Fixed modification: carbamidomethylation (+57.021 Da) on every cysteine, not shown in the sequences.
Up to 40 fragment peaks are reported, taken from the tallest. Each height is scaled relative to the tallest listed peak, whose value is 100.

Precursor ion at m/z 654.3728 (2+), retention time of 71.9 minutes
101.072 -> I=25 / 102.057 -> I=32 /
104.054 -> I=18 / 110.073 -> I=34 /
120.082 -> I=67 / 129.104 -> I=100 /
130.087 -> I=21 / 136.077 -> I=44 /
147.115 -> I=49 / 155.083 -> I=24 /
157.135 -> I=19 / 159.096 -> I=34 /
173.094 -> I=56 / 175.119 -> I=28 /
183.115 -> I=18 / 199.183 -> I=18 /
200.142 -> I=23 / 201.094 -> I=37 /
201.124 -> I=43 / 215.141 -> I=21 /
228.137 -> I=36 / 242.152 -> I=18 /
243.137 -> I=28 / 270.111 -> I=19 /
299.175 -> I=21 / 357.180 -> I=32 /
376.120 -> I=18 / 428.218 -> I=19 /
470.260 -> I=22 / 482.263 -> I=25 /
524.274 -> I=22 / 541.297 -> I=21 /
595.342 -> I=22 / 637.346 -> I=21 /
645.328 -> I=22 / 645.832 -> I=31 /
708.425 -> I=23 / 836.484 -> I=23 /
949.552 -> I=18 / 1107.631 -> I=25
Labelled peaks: 147.115 = y1; 482.263 = y4; 595.342 = y5; 708.425 = y6; 836.484 = y7; 1107.631 = y10; 130.087 = y1-NH3; 201.124 = y2-NH3; 270.111 = b3-H2O; 173.094 = a2; 101.072 = Q immonium; 136.077 = Y immonium
Rank 1: AESALQLLYTAK
Confidence: 0.99
Chemical formula: C59H98N14O19
Precursor error: +13.6 ppm
Share of listed intensity explained: 32%
Bond coverage: 6 of 11
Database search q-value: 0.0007
From protein: Talin-1 (TLN1, Q9Y490)
Position in protein: 1769-1780
Organism: Homo sapiens
Precursor neutral mass: 1306.731 Da
Specificity: one end was not made by the enzyme

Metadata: Source species: Homo sapiens. Conditions of this sample: strain: HK-2; material: cells. Protein digestion was performed with trypsin. Peptides were fragmented with HCD and the spectra were recorded on Q Exactive.